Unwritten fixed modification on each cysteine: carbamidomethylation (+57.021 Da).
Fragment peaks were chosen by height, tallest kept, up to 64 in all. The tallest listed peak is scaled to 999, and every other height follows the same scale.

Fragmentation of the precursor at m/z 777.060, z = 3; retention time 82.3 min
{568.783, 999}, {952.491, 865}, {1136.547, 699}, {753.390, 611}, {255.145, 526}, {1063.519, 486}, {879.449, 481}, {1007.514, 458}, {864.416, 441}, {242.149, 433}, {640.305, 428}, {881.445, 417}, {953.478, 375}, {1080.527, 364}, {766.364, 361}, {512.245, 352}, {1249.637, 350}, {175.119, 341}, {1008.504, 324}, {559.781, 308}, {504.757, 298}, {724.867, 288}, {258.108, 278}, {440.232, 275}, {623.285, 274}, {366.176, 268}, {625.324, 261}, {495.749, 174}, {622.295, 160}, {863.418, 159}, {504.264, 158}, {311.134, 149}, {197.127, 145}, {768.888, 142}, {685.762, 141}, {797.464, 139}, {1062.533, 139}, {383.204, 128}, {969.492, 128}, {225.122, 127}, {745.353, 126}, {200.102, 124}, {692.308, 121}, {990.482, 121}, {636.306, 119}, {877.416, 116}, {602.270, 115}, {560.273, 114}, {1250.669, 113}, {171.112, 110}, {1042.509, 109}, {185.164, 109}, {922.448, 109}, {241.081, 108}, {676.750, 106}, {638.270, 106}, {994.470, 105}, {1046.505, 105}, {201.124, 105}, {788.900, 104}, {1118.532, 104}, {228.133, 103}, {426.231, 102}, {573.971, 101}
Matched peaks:
  200.102 int QA
  242.149 int IQ
  255.145 y2
  258.108 int QE
  366.176 y3-NH3
  383.204 y3
  440.232 b7++
  495.749 b8-NH3++
  504.264 b8++
  512.245 y4
  559.781 b9-H2O++
  560.273 b9-NH3++
  568.783 b9++
  622.295 y5-H2O
  623.285 y5-NH3
  625.324 b10++
  640.305 y5
  724.867 b12++
  753.390 y6
  766.364 b6
  788.900 b13++
  864.416 y7-NH3
  879.449 b7
  881.445 y7
  952.491 y8
  990.482 b8-NH3
  1007.514 b8
  1062.533 y9-H2O
  1063.519 y9-NH3
  1080.527 y9
  1118.532 b9-H2O
  1136.547 b9
  1249.637 b10
Likeliest peptide: KLHEEEIQELQAQIQEQHV
P(correct): 0.90
Molecular formula: C100H161N29O35; Calculated monoisotopic mass: 2328.1710 Da; Share of listed intensity explained: 72%; Measured neutral mass: 2328.158 Da; Order taken from the database: K1-E6, H18-V19

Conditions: The sample comes from Homo sapiens. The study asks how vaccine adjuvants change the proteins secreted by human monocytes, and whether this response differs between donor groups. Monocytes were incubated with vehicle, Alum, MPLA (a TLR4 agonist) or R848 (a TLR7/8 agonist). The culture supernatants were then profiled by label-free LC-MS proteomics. Recorded for this sample: material: monocyte culture supernatant (secretome); method: SDS-PAGE in-gel digest, nanoLC-MS/MS Q Exactive HCD, label-free. The technique used to fragment the peptides was HCD.